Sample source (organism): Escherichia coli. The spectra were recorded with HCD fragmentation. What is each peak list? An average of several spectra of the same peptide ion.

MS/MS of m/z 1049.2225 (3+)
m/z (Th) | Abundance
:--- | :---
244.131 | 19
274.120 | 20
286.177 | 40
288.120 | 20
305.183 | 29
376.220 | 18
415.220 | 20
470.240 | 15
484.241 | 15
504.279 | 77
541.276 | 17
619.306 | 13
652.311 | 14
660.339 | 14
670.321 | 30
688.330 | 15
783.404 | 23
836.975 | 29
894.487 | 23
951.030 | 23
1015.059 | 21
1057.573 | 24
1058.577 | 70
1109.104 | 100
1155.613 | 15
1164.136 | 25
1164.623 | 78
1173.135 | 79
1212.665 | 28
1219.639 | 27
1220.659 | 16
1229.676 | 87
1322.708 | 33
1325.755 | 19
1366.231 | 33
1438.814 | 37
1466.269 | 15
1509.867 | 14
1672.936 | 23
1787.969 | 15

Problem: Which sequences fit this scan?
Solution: TLAESWLQTSQLDYAILRPGGLLDGAATGK
Reliability: 99%

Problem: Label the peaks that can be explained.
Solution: 1109.104 = y22²⁺; 1229.676 = y24²⁺; 1173.135 = y23²⁺; 1164.623 = y23-NH3²⁺; 504.279 = y6; 1058.577 = y21²⁺; 286.177 = b3; 1366.231 = y26²⁺; 1322.708 = y25²⁺; 670.321 = b6-H2O; 305.183 = y3; 836.975 = y17²⁺; 1212.665 = y13; 1164.136 = y23-H2O²⁺; 951.030 = y19²⁺; 783.404 = b7-H2O; 894.487 = y18²⁺; 1672.936 = y17; 1015.059 = y20²⁺; 274.120 = int. SW; 288.120 = int. AES; 415.220 = b4; 244.131 = y6-NH3²⁺; 1325.755 = y14; 376.220 = y4; 1220.659 = y24-H2O²⁺; 1466.269 = y28²⁺; 1787.969 = y18; 688.330 = b6; 484.241 = b5-H2O; 1509.867 = y16; 660.339 = a6; 619.306 = y7

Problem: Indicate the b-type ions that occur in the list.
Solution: b3, b4 and b6.